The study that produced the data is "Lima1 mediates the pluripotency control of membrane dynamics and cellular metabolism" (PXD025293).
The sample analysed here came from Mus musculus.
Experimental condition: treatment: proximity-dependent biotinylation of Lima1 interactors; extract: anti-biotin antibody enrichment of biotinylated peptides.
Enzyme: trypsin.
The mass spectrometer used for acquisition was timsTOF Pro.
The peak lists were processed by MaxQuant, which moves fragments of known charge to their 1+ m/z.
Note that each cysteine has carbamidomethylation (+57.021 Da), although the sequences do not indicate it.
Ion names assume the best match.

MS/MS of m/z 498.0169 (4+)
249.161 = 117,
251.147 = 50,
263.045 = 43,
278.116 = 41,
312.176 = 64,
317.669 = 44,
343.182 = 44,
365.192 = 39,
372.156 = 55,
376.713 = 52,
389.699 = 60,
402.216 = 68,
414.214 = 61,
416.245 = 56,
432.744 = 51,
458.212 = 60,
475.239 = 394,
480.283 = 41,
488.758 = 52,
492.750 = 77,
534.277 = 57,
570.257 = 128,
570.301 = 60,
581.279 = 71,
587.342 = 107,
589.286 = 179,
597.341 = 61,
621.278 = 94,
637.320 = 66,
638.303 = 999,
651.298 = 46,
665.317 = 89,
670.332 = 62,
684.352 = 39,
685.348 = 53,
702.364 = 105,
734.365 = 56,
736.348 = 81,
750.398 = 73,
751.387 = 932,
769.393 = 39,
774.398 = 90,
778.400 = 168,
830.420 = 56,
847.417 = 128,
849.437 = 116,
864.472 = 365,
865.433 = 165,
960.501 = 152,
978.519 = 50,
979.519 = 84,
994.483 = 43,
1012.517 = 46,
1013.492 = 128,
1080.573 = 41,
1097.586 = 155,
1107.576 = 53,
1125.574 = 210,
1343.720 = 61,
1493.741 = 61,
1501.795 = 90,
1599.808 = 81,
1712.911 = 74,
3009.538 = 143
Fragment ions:
- y2, 312.176
- y3, 475.239
- y4, 638.303
- y5, 751.387
- y6, 864.472
- y6++, 432.744
- y12, 1599.808
- y13, 1712.911
- b6, 778.400
- b6++, 389.699
- b8, 978.519
- b9, 1125.574
- y3-NH3, 458.212
- y4-NH3, 621.278
- y5-NH3, 734.365
- y8-H2O, 1080.573
- b8-H2O, 960.501
- b9-H2O, 1107.576
- a2, 249.161
- a6, 750.398
- a9, 1097.586
- internal-LHN, 365.192
- internal-YLH, 414.214
Potential peptides:
* IYLHNHLSFILYYHR | secure, 98%
Modified residues: none
Formula: C97H137N25O21
Matched intensity: 59%
Bond coverage: 9 of 14
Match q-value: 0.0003
Protein's organism: Mus musculus
Residues the ladder does not order: I1-Y2, H4-H6, L7-S8, H14-R15